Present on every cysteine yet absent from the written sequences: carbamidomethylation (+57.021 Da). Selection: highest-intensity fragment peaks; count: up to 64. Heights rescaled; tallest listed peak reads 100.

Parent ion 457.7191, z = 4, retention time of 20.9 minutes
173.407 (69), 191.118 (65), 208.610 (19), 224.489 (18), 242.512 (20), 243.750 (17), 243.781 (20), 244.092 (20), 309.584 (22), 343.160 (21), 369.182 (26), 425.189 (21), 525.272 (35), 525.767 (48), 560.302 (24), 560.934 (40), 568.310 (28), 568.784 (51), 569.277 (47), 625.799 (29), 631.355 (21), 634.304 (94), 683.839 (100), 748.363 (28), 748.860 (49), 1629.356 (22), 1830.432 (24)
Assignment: FANEVMSHSGHANLSAR
Probability correct: 90%
PTMs: none
Calculated monoisotopic mass: 1826.8482 Da
Error: -0.5 ppm
Cleavages seen: 7 of 16
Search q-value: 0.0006
Source protein: L-ribulose-5-phosphate 4-epimerase UlaF (ulaF, A0A0D8FSC0)
Stretches of unproven order: A2-N3, H8-H11, A12-R17
Marked peaks: a2 191.118, internal NE 244.092, internal NEV 343.160, y10²⁺ 525.272, y16³⁺ 560.934, y11²⁺ 568.784, y6 631.355, y12²⁺ 634.304, y13²⁺ 683.839, y14²⁺ 748.363, y14²⁺ 13C 748.860

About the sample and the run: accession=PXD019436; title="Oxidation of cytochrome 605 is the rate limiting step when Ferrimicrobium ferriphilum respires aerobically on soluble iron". The sample derives from Ferrimicrobium acidiphilum DSM 19497. Experimental condition: strain: DSM 19497; material: cells. Cleavage enzyme: trypsin. MS/MS on Orbitrap Fusion, fragmentation by HCD.